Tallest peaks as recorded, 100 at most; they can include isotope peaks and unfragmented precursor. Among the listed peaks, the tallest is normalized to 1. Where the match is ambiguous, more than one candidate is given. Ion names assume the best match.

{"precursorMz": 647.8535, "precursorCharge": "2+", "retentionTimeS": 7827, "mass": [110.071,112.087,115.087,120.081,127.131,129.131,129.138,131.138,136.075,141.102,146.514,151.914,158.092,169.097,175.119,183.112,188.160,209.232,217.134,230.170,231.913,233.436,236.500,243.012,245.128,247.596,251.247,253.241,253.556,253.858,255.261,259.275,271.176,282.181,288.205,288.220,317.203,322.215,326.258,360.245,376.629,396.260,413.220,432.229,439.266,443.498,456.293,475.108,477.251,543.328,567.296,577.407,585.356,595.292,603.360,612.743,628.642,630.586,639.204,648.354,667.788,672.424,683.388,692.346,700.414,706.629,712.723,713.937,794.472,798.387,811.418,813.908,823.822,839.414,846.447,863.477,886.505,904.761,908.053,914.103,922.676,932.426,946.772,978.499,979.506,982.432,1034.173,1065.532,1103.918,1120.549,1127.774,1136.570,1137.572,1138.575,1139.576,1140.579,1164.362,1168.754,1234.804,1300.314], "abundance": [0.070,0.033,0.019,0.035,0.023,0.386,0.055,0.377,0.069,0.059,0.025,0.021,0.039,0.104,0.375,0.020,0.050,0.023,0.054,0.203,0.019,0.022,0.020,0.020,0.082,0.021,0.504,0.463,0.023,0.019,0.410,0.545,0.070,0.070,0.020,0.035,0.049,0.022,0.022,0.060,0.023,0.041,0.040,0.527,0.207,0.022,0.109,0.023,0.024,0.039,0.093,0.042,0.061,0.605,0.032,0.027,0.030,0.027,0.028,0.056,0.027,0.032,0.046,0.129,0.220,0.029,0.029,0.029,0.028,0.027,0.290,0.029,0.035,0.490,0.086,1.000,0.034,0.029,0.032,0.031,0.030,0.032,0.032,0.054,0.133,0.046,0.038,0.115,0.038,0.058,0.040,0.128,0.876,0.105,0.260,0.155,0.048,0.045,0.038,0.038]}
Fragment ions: y1 +R at 175.119; y2 +L at 288.205; y4 +PA at 456.293; y5 +F at 603.360; y6 +P at 700.414; y7 +Y at 863.477; y8 +D at 978.499; b1 +[TMT6plex]-S at 317.203; b2 +D at 432.229; b3 +Y at 595.292; b4 +P at 692.346; b5 +F at 839.414; y1-17 at 158.092; y2-17 at 271.176; y4-17 at 439.266; y6-17 at 683.388; y7-17 at 846.447; a3 at 567.296; a5 at 811.418; int(PA-28) at 141.102; int(PA) at 169.097; int(PF-28) at 217.134; int(PF) at 245.128; int(PAL) at 282.181; int(PFPA) at 413.220; imm. R-17 at 112.087; imm. F at 120.081; imm. Y at 136.075; intact tag at 230.170; reporter ion at 127.131; reporter ion at 129.131; reporter ion at 129.138; reporter ion at 131.138
Candidates:
1. [TMT6plex]-SDYPFPALR, 0.99
Modified residues: a TMT 6/10/11-plex tag on the N-terminus
Theoretical neutral mass: 1293.6920 Da
Intensity explained: 52%
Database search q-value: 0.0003
Protein: non-specific serine/threonine protein kinase (MGAL_10B089353, A0A8B6EE61)
Protein's organism: Mytilus galloprovincialis
Neutral mass: 1293.692 Da
Stretches of unproven order: P6-A7

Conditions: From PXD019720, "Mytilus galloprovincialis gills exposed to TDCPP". The sample was obtained from Mytilus galloprovincialis. Conditions of this sample: run type: fraction series; material: gills; mixed conditions: control, solvent control (acetone) and TDCPP 10 µg/L at 7 and 28 days; extract: high pH reversed-phase peptide fraction; fraction: fraction 5. enzyme=trypsin. MS used: LTQ Orbitrap Elite.